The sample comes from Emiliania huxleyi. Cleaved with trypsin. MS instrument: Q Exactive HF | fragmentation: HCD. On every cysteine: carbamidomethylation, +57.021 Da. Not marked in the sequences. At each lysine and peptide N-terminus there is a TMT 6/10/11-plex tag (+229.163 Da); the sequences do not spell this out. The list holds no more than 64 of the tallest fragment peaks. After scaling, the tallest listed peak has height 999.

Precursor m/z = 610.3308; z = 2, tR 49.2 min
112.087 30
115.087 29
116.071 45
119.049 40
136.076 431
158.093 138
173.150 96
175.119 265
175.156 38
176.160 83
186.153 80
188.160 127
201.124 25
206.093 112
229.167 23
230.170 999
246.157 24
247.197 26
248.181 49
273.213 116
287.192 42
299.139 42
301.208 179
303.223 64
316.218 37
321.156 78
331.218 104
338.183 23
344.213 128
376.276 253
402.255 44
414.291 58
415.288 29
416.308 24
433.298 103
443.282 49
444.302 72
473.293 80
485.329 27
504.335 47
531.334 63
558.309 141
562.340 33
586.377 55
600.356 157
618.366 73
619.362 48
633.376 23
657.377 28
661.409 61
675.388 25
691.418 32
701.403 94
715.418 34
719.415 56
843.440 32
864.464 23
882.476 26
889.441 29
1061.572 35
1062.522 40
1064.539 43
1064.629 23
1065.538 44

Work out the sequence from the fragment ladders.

At charge 2+, a precursor m/z of 610.3308 gives a neutral mass of 1218.647 Da.

The y-ion series, read from the C-terminus, with a start of 19.018 (water plus a proton):
y1 175.119: +156.101 = R
y2 338.183: +163.064 = Y
y 889.441: +551.258 = residues left unassigned
Last y ion to whole peptide (MH+): 330.21 = T with the terminal +229.16

Take a proton (1.007) as the start and read the b series from the N-terminus:
b1 331.218: +330.211 = T with the terminal +229.16
b2 444.302: +113.084 = L/I
b3 531.334: +87.032 = S
b4 618.366: +87.032 = S
b5 719.415: +101.049 = T
b6 882.476: +163.061 = Y
Between the last b ion and the whole peptide (MH+ - H2O): 319.17 = a gap (could be R + Y, in either order)

The matched peptide is TISSTYYR, calculated mass 1218.645 Da. The mass differences alone cannot distinguish L from I.

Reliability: 99%
Assigned peaks: 112.087 = R-NH3 immonium, 136.076 = Y immonium, 158.093 = y1-NH3, 175.119 = y1, 230.170 = cleaved tag, 303.223 = a1, 321.156 = y2-NH3, 331.218 = b1, 338.183 = y2, 416.308 = a2, 444.302 = b2, 531.334 = b3, 600.356 = b4-H2O, 618.366 = b4, 691.418 = a5, 701.403 = b5-H2O, 719.415 = b5, 864.464 = b6-H2O, 882.476 = b6, 889.441 = y7